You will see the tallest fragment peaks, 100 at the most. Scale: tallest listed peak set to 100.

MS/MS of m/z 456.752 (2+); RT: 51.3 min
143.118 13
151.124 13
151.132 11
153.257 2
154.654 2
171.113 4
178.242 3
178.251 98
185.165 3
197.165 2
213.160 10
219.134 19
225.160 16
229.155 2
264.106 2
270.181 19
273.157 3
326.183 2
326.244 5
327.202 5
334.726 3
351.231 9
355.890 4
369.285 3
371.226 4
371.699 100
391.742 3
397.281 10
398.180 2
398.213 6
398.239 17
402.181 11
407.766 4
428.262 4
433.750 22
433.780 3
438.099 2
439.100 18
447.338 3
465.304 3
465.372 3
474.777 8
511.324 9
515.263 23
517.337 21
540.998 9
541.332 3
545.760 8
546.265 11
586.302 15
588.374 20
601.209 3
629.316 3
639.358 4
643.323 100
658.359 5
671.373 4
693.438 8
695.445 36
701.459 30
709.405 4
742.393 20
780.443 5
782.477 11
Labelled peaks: y7²⁺ (371.699), y6 (643.323), y4 (515.263), y7 (742.393), b3 (270.181), b5 (398.239), y5 (586.302), a2 (143.118), y3 (402.181), int(LV) (213.160), b6 (511.324), b8²⁺ (398.213), b4 (327.202), b7 (658.359), b2 (171.113), int(LV-CO) (185.165)
Best match: GLVGALM(+15.99)HV
Est. probability: 99%
Modifications: oxidation on M7; Elemental formula: C40H69N11O11S; Backbone bonds with an ion: 7 of 8; Protein's organism: Homo sapiens

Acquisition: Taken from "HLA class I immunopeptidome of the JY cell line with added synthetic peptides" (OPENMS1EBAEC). Origin (species): Homo sapiens. Experimental condition: strain: JY cell line. Digestion enzyme: none used. Frag. method: CID.